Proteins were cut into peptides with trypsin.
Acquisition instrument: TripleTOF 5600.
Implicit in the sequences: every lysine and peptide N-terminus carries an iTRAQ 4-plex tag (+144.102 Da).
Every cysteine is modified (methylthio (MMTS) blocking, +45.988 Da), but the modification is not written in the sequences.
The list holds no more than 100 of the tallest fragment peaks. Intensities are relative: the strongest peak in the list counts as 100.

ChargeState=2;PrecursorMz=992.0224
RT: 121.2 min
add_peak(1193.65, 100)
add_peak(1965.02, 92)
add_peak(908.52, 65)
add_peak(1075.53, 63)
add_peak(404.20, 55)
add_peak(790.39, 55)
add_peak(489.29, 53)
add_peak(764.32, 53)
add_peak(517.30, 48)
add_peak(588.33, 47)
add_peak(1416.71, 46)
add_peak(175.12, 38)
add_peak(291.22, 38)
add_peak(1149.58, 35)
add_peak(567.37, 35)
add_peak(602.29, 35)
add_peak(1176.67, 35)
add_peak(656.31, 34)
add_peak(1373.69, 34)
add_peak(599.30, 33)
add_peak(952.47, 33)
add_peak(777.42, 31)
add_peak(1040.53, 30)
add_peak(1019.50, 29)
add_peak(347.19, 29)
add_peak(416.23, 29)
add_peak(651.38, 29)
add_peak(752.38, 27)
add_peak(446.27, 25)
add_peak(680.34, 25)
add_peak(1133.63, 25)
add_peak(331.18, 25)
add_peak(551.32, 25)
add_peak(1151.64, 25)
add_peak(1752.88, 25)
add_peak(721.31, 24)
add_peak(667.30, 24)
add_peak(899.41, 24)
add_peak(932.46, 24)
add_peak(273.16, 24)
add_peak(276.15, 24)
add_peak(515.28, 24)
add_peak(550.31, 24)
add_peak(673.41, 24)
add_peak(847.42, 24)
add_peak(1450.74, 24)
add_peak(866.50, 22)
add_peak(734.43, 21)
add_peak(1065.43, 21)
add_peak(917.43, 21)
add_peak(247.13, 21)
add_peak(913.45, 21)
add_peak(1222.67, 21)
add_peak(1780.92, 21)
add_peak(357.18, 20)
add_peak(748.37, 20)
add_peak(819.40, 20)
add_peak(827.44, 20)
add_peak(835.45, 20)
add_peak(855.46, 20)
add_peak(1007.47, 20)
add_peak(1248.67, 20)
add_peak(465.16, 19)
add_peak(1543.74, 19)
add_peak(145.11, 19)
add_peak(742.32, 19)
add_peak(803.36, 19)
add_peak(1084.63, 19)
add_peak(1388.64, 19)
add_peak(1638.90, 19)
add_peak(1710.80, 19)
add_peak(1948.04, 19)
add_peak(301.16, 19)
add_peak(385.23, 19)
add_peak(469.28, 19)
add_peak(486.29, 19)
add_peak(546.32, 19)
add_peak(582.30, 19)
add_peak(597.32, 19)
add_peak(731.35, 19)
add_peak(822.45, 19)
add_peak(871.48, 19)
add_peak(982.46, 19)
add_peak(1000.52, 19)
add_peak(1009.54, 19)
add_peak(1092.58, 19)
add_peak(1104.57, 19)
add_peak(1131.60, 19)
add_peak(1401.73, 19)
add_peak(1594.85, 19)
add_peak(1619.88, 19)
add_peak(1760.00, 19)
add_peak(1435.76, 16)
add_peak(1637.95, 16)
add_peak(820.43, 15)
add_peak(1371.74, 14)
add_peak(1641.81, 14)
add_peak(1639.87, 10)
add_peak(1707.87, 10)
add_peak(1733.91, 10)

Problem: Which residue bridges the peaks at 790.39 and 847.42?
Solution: gap=57.03; residue=glycine (G); residue mass=57.02

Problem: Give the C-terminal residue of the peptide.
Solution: It is arginine (R).

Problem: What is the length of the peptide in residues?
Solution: Residue count: 17.

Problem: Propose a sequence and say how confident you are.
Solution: {"MAGLASDGLDLLDRVHR": "99%"}

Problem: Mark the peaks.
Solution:
y1+ 175.12
b1+ 276.15
b2+ 347.19
b3+ 404.20
b4+ 517.30
y4-NH3+ 550.31
b5+ 588.33
b7+ 790.39
b15-H2O++ 827.44
b8+ 847.42
b10+ 1075.53
y10+ 1193.65
b13+ 1416.71
y15-NH3+ 1619.88

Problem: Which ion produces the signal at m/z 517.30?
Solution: m/z 517.30 is identified as b4+, representing the first 4 residues (MAGL), charge 1+.

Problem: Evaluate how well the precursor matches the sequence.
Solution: We calculate m/z 992.0317, so the error is -9.4 ppm.